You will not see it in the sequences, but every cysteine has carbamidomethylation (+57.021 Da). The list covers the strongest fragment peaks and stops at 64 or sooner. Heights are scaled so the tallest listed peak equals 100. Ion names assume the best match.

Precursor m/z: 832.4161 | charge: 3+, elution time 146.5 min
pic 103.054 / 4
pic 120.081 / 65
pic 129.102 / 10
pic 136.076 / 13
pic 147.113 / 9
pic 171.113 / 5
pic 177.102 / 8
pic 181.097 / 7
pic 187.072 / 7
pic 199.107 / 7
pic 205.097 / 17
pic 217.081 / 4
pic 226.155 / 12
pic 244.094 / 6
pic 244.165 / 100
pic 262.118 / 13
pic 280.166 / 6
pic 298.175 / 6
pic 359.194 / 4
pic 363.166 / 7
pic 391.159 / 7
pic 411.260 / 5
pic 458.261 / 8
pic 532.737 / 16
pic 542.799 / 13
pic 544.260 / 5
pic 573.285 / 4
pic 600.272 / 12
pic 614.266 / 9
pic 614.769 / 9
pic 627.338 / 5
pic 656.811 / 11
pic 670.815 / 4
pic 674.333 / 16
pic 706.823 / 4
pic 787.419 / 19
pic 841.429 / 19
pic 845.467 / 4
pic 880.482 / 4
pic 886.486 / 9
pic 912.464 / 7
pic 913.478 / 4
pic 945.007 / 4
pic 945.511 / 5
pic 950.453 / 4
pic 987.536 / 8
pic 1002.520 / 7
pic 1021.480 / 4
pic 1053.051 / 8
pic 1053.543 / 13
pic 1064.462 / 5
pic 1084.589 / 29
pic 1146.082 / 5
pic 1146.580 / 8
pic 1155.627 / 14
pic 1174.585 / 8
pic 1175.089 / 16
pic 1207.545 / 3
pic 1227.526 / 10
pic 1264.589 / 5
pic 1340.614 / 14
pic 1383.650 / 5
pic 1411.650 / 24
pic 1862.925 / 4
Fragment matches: y2 = 244.165, immonium F = 120.081, y10 = 1084.589, b13 = 1411.650, y7 = 787.419, b2 = 205.097, y22++ 13C = 1175.089, y6 = 674.333, b10++ = 532.737, b12 = 1340.614, y11 = 1155.627, immonium Y = 136.076, y10++ = 542.799, b3 = 262.118, y2-H2O = 226.155, b11 = 1227.526, y1-H2O = 129.102, y8 = 886.486, b11++ 13C = 614.769, y1 = 147.113, b11++ = 614.266, y21++ 13C = 1146.580, y4 = 458.261, y9 = 987.536, a2 = 177.102, y19++ = 1053.051, y22++ = 1174.585, internal PT-H2O = 181.097, internal PT = 199.107, b4 = 391.159, a4 = 363.166, y18++ = 1002.520, internal GE = 187.072, internal PTV-H2O = 280.166, internal PTV = 298.175, internal GGE = 244.094, y17++ 13C = 945.511, b10 = 1064.462, y21++ = 1146.082, internal PT-CO = 171.113, internal PTVL = 411.260, internal PTVLTD = 627.338, a13 = 1383.650, internal TD = 217.081, y5 = 573.285, y3 = 359.194, y17++ = 945.007, y16++ = 880.482, b12++ = 670.815
Potential peptides: {"FGGETDEATRYIAPTVLTDVDPK": 0.99}
Mods: none; Theoretical neutral mass: 2494.2227 Da; Intensity explained: 86%; Cleavages seen: 20 of 22; From protein: Aldehyde dehydrogenase family 3 member A2 (ALDH3A2, P51648); Residues: 302-324; Precursor neutral mass: 2494.226 Da

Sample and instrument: The origin of the sample is Homo sapiens. Sample conditions: method: Q Exactive, LC-MS/MS. The peptide ions were fragmented by HCD.